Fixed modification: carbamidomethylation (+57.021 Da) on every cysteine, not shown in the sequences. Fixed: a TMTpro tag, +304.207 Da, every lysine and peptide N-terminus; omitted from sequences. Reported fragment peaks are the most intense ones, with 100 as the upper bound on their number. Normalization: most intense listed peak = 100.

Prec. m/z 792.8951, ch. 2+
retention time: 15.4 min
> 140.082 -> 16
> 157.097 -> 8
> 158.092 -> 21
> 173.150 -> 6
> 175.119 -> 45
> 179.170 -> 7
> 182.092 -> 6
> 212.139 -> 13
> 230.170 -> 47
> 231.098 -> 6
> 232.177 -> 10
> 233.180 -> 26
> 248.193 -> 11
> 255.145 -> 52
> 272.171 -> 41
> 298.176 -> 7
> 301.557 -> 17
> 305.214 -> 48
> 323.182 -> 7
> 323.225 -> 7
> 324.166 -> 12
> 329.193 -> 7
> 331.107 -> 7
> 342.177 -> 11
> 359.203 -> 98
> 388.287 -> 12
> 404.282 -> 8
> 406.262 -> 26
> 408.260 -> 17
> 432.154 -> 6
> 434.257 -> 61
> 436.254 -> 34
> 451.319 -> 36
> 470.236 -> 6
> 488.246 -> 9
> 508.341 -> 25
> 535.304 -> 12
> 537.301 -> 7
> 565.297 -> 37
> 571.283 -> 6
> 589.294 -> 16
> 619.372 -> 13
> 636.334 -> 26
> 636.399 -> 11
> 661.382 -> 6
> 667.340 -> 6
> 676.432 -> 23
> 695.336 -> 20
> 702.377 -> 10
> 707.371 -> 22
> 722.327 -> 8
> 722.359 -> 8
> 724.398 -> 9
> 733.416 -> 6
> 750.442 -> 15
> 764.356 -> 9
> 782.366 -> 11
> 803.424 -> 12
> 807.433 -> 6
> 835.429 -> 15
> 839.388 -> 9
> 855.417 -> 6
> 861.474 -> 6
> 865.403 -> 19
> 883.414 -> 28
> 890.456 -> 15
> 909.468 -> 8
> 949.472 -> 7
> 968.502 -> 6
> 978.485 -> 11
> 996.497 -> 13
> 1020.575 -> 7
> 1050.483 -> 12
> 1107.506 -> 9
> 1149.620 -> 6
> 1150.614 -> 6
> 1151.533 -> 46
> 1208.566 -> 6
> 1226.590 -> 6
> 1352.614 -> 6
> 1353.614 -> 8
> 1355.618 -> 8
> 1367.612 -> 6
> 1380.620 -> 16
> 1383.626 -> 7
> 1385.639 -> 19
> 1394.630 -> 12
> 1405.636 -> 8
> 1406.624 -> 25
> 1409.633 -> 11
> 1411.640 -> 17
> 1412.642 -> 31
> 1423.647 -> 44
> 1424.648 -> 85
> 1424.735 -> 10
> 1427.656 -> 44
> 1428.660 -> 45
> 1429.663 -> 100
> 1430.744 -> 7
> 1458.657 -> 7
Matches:
1) ETCSTLTESPR, very strong
Mods: only the fixed ones; Calculated monoisotopic mass: 1583.7786 Da; Share of listed intensity explained: 37%; Cleavages seen: 10 of 10; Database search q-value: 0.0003; From protein: Enhancer of mRNA-decapping protein 4 (Edc4, Q3ZAV8); Residues whose order the peaks leave open: none
Peak identities:
158.092 y1-NH3
175.119 y1
255.145 y2-NH3
272.171 y2
305.214 tag ion
342.177 y3-NH3
359.203 y3
406.262 a1
434.257 b1
470.236 y4-H2O
488.246 y4
535.304 b2
571.283 y5-H2O
589.294 y5
667.340 a3
695.336 b3
702.377 y6
764.356 b4-H2O
782.366 b4
803.424 y7
855.417 a5
865.403 b5-H2O
883.414 b5
890.456 y8
968.502 a6
978.485 b6-H2O
996.497 b6
1050.483 y9
1151.533 y10
1226.590 b8
Probable second peptide in the scan: MEAAQNQGK (2+, m/z 792.94): y1 451.319, y2 508.341, b2 565.297, b3 636.334, y3 636.399, b4 707.371, y4 750.442, b5 835.429, b6 949.472, y7 1020.575, y8 1149.620

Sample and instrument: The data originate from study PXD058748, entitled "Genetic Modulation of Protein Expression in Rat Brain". Source species: Rattus norvegicus. Experimental condition: material: whole brain. The proteins had been digested by trypsin. Setup: Orbitrap Fusion, HCD.